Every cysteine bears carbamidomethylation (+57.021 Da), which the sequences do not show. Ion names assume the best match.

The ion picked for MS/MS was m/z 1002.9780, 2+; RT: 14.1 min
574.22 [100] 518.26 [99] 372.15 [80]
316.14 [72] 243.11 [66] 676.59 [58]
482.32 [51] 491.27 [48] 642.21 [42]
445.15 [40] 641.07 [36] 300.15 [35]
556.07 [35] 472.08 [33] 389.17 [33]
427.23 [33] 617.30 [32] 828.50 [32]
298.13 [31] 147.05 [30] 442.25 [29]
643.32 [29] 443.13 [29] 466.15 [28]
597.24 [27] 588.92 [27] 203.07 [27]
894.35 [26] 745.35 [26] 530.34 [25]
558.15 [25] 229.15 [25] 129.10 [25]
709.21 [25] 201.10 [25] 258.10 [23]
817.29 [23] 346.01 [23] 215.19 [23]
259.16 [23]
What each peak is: {"129.10": "y1-H2O", "147.05": "y1", "203.07": "b2", "258.10": "y2-H2O", "298.13": "b3-H2O", "316.14": "b3", "389.17": "y3", "427.23": "b4-H2O", "445.15": "b4", "518.26": "y4", "574.22": "b5", "617.30": "y5", "745.35": "y6"}
Putative peptide: SDLEEILDTEDQVEIEK
How sure: 99%
Not ruled out: none
Mods: none | Chemical formula: C84H137N19O37 | Intensity explained: 38% | Residues the ladder does not order: S1-D2, I6-D11, I15-E16

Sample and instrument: Digest: trypsin. The instrument in this experiment was Orbitrap Fusion Lumos. The fragment scans are low resolution (about ±0.5 m/z).